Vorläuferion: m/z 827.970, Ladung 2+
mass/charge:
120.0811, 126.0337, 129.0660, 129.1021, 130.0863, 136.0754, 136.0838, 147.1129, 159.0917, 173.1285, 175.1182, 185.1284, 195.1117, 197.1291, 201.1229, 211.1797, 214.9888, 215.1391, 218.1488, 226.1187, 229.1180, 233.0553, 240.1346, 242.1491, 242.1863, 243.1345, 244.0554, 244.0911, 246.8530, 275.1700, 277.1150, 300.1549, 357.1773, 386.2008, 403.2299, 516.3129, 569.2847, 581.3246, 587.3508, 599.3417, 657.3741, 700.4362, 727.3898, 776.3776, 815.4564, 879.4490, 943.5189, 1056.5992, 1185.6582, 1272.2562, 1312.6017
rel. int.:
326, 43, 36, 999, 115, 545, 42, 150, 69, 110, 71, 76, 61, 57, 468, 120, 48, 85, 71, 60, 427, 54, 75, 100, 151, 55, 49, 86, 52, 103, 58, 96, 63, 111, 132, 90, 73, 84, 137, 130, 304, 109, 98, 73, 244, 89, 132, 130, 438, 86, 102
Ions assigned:
147.1129	y1
218.1488	y2
275.1700	y3
403.2299	y4
516.3129	y5
587.3508	y6
700.4362	y7
815.4564	y8
943.5189	y9
1056.5992	y10
1185.6582	y11
657.3741	y12^2
229.1180	b2
599.3417	b5
129.1021	y1-H2O
130.0863	y1-NH3
386.2008	y4-NH3
581.3246	b5-H2O
201.1229	a2
129.0660	GA internal
185.1284	LA internal
215.1391	EL-CO internal
242.1491	LQ internal
242.1863	LK internal
243.1345	EL internal
244.0911	QD internal
300.1549	DLA internal
357.1773	LQD internal
Interpretation: N[+0.9840]LLKELQDLALQGAK (99%)
Calculated mass: 1653.9301 Da
Bonds covered: 13 of 14
Source protein: Chromogranin-A (CHGA, P10645)
Residues: 74-88
Measured neutral mass: 1653.925 Da
Order not fixed by the main ion series: N1-L2

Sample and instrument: Sample source (organism): Homo sapiens. Experimental condition: material: colon mucosa biopsy; clinical group: rheumatoid arthritis, gastrointestinal healthy; method: label-free LC-MS/MS, Q Exactive Plus, positive DDA. Fragmentation by HCD.